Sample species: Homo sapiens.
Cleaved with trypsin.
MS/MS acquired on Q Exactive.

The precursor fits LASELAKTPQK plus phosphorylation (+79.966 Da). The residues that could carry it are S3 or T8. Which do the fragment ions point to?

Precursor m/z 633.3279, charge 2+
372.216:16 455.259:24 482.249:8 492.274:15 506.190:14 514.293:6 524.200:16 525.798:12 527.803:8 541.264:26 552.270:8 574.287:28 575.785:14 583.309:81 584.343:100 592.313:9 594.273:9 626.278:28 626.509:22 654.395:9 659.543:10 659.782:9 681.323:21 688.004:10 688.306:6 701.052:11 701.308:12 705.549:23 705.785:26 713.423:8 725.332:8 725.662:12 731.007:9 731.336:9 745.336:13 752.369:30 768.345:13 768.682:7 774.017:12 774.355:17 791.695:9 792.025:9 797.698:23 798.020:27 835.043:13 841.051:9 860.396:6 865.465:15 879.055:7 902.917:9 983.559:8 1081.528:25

Supporting ion data: y5+ at 681.323, y6+ at 752.369 and y7+ at 865.465. Fit: T8, not S3. T8 bears the modification, and the peptide is LASELAKT(+79.97)PQK.

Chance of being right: 99%
Peak identities: [(455.259, "y4-H3PO4+"), (492.274, "y9-H3PO4++"), (514.293, "b5+"), (527.803, "y10-H3PO4++"), (541.264, "y9++"), (584.343, "prec-H3PO4++"), (654.395, "y6-H3PO4+"), (681.323, "y5+"), (713.423, "b7+"), (752.369, "y6+"), (865.465, "y7+"), (983.559, "y9-H3PO4+"), (1081.528, "y9+")]